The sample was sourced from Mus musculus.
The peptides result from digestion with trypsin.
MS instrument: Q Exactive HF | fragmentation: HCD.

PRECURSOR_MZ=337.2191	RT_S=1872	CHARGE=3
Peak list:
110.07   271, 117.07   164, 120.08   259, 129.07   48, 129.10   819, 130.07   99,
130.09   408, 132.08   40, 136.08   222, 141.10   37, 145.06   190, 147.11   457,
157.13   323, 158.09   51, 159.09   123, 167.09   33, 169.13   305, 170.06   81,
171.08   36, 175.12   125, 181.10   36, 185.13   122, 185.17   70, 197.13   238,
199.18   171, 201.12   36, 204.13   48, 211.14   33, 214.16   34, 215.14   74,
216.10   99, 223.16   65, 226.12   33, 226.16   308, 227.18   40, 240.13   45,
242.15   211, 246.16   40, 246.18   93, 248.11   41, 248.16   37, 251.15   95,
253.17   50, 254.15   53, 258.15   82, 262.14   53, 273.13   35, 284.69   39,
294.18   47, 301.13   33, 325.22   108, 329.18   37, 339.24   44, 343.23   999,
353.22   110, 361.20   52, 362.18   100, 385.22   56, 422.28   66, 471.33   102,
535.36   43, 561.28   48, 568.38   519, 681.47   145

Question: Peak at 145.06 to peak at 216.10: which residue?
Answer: Difference 71.04, in line with alanine (A) (residue mass 71.04).

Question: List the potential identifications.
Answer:
* SGAILPKPVK (confident, 99%)

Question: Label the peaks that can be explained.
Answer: 117.07 a2; 129.10 y1-H2O; 130.09 y1-NH3; 145.06 b2; 147.11 y1; 216.10 b3; 242.15 internal GAI; 246.18 y2; 284.69 y5++; 325.22 y3-H2O; 329.18 b4; 339.24 internal LPK; 343.23 y3; 422.28 internal PKPV; 471.33 y4; 568.38 y5; 681.47 y6

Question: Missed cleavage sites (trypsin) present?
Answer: No site was missed.

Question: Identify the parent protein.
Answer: Essential MCU regulator, mitochondrial (Smdt1, Q9DB10), residues 53 to 62.

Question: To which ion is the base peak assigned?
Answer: The ion y3 accounts for m/z 343.23: the last 3 residues (PVK), charge 1+.

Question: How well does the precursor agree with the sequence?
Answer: Compared with the calculated m/z (337.2183), the error amounts to +2.3 ppm.